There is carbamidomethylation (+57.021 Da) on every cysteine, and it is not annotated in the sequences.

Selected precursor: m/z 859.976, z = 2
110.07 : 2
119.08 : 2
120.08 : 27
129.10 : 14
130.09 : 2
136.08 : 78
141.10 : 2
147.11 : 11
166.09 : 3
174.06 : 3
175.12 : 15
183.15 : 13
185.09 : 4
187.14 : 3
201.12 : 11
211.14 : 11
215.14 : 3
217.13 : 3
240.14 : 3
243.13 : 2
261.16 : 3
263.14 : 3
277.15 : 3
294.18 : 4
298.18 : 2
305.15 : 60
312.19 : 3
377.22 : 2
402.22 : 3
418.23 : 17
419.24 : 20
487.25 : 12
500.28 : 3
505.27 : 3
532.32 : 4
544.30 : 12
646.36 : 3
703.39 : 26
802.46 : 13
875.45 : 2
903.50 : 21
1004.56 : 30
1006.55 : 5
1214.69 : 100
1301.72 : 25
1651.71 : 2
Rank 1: [+27.9949]-LYLSPLTTVGNLPFR, 85%
Mods: formylation on the N-terminus; Monoisotopic mass: 1717.9403 Da; Matched intensity: 87%; Bond coverage: 11 of 14; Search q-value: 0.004
Peak assignments: {"y11": 1214.69, "imm(Y)": 136.08, "b2": 305.15, "y9": 1004.56, "imm(F)": 120.08, "y6": 703.39, "y12": 1301.72, "y8": 903.50, "y3": 419.24, "b3": 418.23, "y1": 175.12, "y7": 802.46, "int(PL-CO)": 183.15, "b4-H2O": 487.25, "int(PL)": 211.14, "int(LS)": 201.12, "y4": 532.32, "int(SP)": 185.09, "int(PLT-H2O)": 294.18, "a2": 277.15, "int(PLT)": 312.19, "b4": 505.27, "y5": 646.36, "y3-NH3": 402.22, "int(LT-CO)": 187.14, "int(LT)": 215.14, "int(LSP)": 298.18}

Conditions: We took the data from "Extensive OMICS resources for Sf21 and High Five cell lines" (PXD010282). The study covers Spodoptera frugiperda and Trichoplusia ni. Experimental condition: strain: Sf21; material: cells; extract: tryptic peptides, high pH reversed-phase prefractionated; method: MaxQuant Andromeda peak list, HCD FTMS. The protease used was trypsin. Peaks come from MaxQuant's processed lists, in which most multiply charged fragments are given as 1+.